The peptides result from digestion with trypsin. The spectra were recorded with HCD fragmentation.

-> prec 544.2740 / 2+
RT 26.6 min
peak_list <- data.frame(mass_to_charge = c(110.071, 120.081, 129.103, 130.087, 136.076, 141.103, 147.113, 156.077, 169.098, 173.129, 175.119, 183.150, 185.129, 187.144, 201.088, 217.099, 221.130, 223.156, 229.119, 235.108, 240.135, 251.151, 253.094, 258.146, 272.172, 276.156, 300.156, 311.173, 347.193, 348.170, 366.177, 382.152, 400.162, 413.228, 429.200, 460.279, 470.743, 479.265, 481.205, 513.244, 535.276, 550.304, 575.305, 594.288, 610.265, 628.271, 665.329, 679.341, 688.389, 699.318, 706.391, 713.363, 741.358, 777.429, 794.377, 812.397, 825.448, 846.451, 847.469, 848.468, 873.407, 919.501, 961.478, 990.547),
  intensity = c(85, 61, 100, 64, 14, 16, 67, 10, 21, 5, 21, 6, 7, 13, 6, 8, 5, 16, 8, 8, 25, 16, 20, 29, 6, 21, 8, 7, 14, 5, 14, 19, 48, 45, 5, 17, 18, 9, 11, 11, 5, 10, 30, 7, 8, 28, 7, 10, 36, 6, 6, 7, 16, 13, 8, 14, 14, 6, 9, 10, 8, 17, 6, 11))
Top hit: FDHIDLAEK (confidence 99%)
Elemental formula: C49H74N12O16
Calculated monoisotopic mass: 1086.5346 Da
Precursor error: -1.0 ppm
Matched intensity: 75%
Bonds covered: 8 of 8
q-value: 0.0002
Matched peaks:
- y1, 147.11
- y2, 276.16
- y3, 347.19
- y4, 460.28
- y5, 575.31
- y6, 688.39
- y7, 825.45
- y7 2+, 413.23
- y8 2+, 470.74
- b3, 400.16
- b4, 513.24
- b5, 628.27
- b6, 741.36
- b7, 812.40
- y1-H2O, 129.10
- y1-NH3, 130.09
- y2-H2O, 258.15
- b3-H2O, 382.15
- b5-H2O, 610.27
- a2, 235.11
- a6, 713.36
- prec-H2O 2+, 535.28
- LA internal, 185.13
- AE internal, 201.09
- HI-CO internal, 223.16
- ID internal, 229.12
- HI internal, 251.15
- DH internal, 253.09
- DLA internal, 300.16
- DHI internal, 366.18
- DLAE internal, 429.20
- HIDL internal, 479.27
- DHID internal, 481.21
- Imm-H, 110.07
- Imm-F, 120.08